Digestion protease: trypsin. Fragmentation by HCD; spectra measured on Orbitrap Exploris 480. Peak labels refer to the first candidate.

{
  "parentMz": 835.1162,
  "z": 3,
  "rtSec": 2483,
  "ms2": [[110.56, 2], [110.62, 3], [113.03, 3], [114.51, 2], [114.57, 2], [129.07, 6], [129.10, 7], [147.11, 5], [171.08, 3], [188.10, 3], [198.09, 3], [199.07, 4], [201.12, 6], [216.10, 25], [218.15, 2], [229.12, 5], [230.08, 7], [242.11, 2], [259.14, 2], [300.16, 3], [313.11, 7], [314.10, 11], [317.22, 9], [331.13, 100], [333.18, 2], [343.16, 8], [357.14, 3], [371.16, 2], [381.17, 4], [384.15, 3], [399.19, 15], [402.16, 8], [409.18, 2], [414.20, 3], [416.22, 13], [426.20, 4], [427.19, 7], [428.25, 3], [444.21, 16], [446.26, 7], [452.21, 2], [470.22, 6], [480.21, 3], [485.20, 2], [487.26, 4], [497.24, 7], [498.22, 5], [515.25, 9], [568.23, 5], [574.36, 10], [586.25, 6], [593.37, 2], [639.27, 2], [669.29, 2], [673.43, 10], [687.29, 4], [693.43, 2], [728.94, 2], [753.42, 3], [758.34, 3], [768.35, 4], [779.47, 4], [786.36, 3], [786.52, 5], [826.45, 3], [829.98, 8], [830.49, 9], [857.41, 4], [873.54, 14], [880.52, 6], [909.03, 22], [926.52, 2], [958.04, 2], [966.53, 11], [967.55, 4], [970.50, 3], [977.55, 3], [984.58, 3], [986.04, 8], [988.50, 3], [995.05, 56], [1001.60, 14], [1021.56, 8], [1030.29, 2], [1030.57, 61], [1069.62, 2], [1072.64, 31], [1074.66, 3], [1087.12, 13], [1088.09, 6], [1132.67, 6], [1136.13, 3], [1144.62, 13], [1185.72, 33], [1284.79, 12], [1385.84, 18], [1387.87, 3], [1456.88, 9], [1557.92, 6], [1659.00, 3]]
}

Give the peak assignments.
int AG at 129.07 | y1-H2O at 129.10 | y1 at 147.11 | a2 at 188.10 | b2-H2O at 198.09 | b2-NH3 at 199.07 | int TV at 201.12 | b2 at 216.10 | int DL at 229.12 | int ND at 230.08 | int DLA at 300.16 | b3-H2O at 313.11 | b3-NH3 at 314.10 | y3 at 317.22 | b3 at 331.13 | int NDL at 343.16 | a4 at 416.22 | b4-H2O at 426.20 | b4-NH3 at 427.19 | y4-H2O at 428.25 | b4 at 444.21 | y4 at 446.26 | a5 at 487.26 | b5-H2O at 497.24 | b5-NH3 at 498.22 | b5 at 515.25 | y5 at 574.36 | y11^2 at 593.37 | b7-H2O at 669.29 | y6 at 673.43 | b7 at 687.29 | y13^2 at 693.43 | y14^2 at 728.94 | y15^2 at 779.47 | y7 at 786.52 | y16^2 at 829.98 | y8 at 873.54 | y17^2 at 880.52 | y18^2 at 909.03 | y19-NH3^2 at 958.04 | y19^2 at 966.53 | y9-NH3 at 984.58 | y20-H2O^2 at 986.04 | y20^2 at 995.05 | y9 at 1001.60 | y21-H2O^2 at 1021.56 | y21^2 at 1030.57 | y10 at 1072.64 | y22^2 at 1087.12 | y23^2 at 1144.62 | y11 at 1185.72 | y12 at 1284.79 | y13 at 1385.84 | y14 at 1456.88 | y15 at 1557.92

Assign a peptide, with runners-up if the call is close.
TNDLAGDGTTTATVLAQSIVKEGLK
Probability correct: 99%

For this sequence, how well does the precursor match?
The mass error is +3.6 ppm, as the calculated m/z is 835.1132.

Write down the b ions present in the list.
b2, b3, b4, b5 and b7.